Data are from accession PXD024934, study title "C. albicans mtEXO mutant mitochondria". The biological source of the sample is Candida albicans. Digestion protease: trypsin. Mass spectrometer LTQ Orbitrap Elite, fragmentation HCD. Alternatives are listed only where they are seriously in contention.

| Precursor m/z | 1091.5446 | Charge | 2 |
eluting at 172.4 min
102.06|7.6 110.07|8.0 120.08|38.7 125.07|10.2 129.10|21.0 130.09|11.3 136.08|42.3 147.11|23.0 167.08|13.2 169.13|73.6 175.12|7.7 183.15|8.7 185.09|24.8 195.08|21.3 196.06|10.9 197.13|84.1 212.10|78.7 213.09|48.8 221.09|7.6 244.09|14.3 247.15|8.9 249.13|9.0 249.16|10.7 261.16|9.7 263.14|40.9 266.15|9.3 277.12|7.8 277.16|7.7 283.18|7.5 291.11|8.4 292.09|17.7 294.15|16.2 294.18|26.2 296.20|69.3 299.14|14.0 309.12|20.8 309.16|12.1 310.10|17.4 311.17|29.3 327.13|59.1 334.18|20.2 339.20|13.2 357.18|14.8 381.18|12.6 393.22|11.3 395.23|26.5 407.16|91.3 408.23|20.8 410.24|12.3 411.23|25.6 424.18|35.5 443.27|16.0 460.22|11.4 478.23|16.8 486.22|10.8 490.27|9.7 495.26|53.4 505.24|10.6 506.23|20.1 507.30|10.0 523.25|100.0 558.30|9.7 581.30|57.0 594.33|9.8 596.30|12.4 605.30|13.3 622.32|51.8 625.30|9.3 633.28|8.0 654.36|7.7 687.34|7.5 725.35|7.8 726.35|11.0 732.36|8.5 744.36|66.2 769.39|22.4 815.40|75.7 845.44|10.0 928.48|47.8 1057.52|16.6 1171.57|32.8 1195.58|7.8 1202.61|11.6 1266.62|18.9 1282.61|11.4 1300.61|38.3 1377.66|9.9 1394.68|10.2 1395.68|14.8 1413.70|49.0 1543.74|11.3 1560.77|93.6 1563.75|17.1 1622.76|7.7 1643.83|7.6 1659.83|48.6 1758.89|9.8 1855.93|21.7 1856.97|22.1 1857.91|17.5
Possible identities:
1. DPNPVVFLENEIAYGETFK (high)
Mods: none
Chemical formula: C101H148N22O32
Share of listed intensity explained: 78%
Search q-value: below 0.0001
From protein: Pyruvate dehydrogenase E1 component subunit beta (PDB1, Q5A5V6)
Protein's organism: Candida albicans
Residues the ladder does not order: D1-P2, G15-E16
Peak labels: E immonium (102.06); F immonium (120.08); y1-H2O (129.10); y1-NH3 (130.09); Y immonium (136.08); y1 (147.11); int(PV-CO) (169.13); a2 (185.09); b2-H2O (195.08); int(PV) (197.13); int(PN) (212.10); b2 (213.09); int(YG) (221.09); int(EN) (244.09); int(VF) (247.15); int(TF) (249.13); int(FL) (261.16); y2-NH3 (277.16); y2 (294.18); int(PVV) (296.20); a3 (299.14); b3-H2O (309.12); int(PNP) (309.16); b3-NH3 (310.10); int(NPV) (311.17); b3 (327.13); int(LEN) (357.18); y3 (395.23); b4-NH3 (407.16); int(PNPV) (408.23); int(NPVV) (410.24); b4 (424.18); int(PVVF) (443.27); int(LENE) (486.22); a5 (495.26); b5-H2O (505.24); b5-NH3 (506.23); int(PNPVV) (507.30); b5 (523.25); y5 (581.30); a6 (594.33); b6-NH3 (605.30); b6 (622.32); int(PNPVVF) (654.36); y6-H2O (726.35); y6 (744.36); b7 (769.39); y7 (815.40); y8 (928.48); y9 (1057.52); y10 (1171.57); y11-H2O (1282.61); y11 (1300.61); y12-H2O (1395.68); y12 (1413.70); y13-NH3 (1543.74); y13 (1560.77); y14 (1659.83)
Probably co-isolated: IYGLNNIQAEELVEFSSGAK [z=2] - b3 (334.18); y6 (596.30); y7 (725.35); y12 (1266.62); y13 (1394.68)